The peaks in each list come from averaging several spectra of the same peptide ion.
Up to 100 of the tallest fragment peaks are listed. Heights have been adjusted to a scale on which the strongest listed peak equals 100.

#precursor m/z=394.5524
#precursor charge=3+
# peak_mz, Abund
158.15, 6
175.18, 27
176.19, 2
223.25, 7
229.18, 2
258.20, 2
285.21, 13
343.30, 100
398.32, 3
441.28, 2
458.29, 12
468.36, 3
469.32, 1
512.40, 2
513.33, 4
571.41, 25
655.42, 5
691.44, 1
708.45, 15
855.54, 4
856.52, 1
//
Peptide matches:
  ALAAFHLDPAR (very high)
Mods: none | Monoisotopic mass: 1180.6353 Da | Share of listed intensity explained: 81% | Backbone bonds with an ion: 6 of 10
Fragment matches:
y(1) 175.18
y(3) 343.30
y(4) 458.29
y(5) 571.41
y(6) 708.45
y(7) 855.54
y(1)-NH3 158.15
y(4)-NH3 441.28
y(7) 13C 856.52

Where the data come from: Source organism: Zea mays. Ion dissociation was performed by HCD. Expect fragment mass errors of up to 0.5 m/z.